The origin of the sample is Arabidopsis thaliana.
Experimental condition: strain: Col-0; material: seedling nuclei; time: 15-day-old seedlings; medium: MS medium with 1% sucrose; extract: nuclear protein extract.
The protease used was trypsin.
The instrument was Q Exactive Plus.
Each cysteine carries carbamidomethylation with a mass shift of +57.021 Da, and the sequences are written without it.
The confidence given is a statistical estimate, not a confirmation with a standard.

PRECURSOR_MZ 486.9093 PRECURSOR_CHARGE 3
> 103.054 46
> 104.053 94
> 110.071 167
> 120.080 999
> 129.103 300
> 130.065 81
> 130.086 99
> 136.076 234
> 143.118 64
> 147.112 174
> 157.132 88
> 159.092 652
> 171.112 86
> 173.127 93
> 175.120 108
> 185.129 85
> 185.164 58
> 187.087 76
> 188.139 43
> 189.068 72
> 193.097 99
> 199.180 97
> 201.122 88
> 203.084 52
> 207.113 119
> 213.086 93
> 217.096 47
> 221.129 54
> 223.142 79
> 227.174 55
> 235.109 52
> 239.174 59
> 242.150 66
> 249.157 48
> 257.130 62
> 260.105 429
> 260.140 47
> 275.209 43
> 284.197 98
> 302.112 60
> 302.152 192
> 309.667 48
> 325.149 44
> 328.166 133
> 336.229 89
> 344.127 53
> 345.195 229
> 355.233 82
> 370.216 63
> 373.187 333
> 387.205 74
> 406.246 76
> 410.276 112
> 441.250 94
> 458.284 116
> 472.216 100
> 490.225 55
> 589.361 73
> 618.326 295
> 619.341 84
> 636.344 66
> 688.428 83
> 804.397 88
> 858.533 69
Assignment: FSATTFWPDMKK
Est. probability: 0.99
Runners-up: n/a
Modified residues: none
Formula: C69H99N15O18S
Precursor error: +3.3 ppm
Explained intensity: 40%
Bond coverage: 6 of 11
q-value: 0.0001
Order not fixed by the main ion series: F1-S2, A3-F6, P8-D9
Marked peaks:
104.05 Imm-M
120.08 Imm-F
129.10 y1-H2O
130.09 y1-NH3
147.11 y1
159.09 Imm-W
207.11 a2
217.10 b2-H2O
235.11 b2
275.21 y2
309.67 y5++
344.13 int PDM
406.25 y3
490.23 b5-H2O
618.33 y5
804.40 y6